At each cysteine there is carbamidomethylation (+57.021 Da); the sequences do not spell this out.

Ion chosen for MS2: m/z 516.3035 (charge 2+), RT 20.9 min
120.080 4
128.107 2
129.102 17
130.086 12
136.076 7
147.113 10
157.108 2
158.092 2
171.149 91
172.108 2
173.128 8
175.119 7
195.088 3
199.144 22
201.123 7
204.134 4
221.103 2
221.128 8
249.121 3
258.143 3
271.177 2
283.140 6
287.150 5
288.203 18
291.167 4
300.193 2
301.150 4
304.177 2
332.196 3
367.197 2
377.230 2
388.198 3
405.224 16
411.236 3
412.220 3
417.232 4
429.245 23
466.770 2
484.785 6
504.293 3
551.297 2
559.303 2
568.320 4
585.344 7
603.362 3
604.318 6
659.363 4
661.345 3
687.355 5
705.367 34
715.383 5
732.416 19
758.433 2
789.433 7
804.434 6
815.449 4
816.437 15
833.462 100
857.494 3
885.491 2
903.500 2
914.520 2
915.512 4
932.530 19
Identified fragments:
y1 +K 147.113
y3 +GQ 332.196
y4 +P 429.245
y5 +R 585.344
y6 +F 732.416
y7 +T 833.462
y7++ 417.232
y8 +V 932.530
y8++ 466.770
b2 +VV 199.144
b3 +T 300.193
b5 +FR 603.362
b8 +PGQ 885.491
y1-H2O 129.102
y1-NH3 130.086
y2-NH3 258.143
y4-H2O 411.236
y4-NH3 412.220
y5-NH3 568.320
y6-NH3 715.383
y7-H2O 815.449
y7-NH3 816.437
y8-H2O 914.520
y8-NH3 915.512
a2 171.149
a8 857.494
VT-CO internal 173.128
VT internal 201.123
TF-CO internal 221.128
TF internal 249.121
PGQ internal 283.140
FR internal 304.177
TFR internal 405.224
VTFR internal 504.293
immonium F 120.080
Rank 1: VVTFRPGQK
Confidence: confident, 99%
Modified residues: none
Calculated monoisotopic mass: 1030.5924 Da
Mass error: +0.1 ppm
Intensity explained: 75%
Protein's organism: Proteus mirabilis
Measured neutral mass: 1030.592 Da
Residues whose order the peaks leave open: G7-Q8

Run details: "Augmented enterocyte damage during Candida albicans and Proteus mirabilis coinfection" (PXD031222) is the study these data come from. The study's record names Candida albicans and Proteus mirabilis HI4320. Recorded for this sample: strain: HI4320; medium: KBM cell culture medium; treatment: none (unconditioned medium); time: 5 h. The digest was prepared with trypsin. Instrument: Q Exactive HF.